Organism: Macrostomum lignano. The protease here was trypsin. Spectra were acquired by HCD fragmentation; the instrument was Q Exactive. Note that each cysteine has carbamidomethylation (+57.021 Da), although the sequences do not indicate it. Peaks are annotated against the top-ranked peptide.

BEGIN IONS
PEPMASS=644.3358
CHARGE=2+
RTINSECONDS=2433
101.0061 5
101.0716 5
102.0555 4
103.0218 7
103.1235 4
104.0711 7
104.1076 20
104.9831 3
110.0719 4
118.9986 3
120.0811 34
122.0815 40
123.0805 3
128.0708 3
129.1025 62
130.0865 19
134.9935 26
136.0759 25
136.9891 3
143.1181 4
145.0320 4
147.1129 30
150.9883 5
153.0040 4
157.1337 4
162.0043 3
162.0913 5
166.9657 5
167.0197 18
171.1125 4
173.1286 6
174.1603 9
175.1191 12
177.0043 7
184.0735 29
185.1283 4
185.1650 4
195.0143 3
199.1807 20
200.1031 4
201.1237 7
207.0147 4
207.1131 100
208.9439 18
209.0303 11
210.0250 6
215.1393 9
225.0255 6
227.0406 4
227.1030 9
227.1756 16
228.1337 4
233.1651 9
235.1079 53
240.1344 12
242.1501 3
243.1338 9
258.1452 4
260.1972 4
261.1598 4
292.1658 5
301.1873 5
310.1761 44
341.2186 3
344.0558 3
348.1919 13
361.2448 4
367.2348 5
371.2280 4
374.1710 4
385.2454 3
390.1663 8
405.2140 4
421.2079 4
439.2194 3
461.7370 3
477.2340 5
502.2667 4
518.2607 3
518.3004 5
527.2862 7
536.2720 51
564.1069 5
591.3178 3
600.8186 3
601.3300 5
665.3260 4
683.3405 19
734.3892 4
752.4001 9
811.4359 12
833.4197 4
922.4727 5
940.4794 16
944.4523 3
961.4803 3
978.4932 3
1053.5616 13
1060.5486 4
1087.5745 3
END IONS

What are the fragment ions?
147.1129 is y1; 310.1761 is y2; 439.2194 is y3; 536.2720 is y4; 683.3405 is y5; 811.4359 is y6; 940.4794 is y7; 1053.5616 is y8; 527.2862 is y8++; 600.8186 is y9++; 235.1079 is b2; 348.1919 is b3; 477.2340 is b4; 752.4001 is b6; 978.4932 is b8; 129.1025 is y1-H2O; 130.0865 is y1-NH3; 292.1658 is y2-H2O; 421.2079 is y3-H2O; 518.2607 is y4-H2O; 665.3260 is y5-H2O; 922.4727 is y7-H2O; 461.7370 is y7-H2O++; 734.3892 is b6-H2O; 207.1131 is a2; 215.1393 is LE-CO internal; 227.1030 is PE internal; 233.1651 is FL-CO internal; 240.1344 is EK-H2O internal; 243.1338 is LE internal; 258.1452 is EK internal; 261.1598 is FL internal; 371.2280 is LEK internal; 374.1710 is FPE internal; 390.1663 is PEY internal; 405.2140 is EKF internal; 502.2667 is EKFP internal; 518.3004 is FLEK internal; 102.0555 is immonium E; 120.0811 is immonium F; 136.0759 is immonium Y

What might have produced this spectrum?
{"SFLEKFPEYK": "99%"}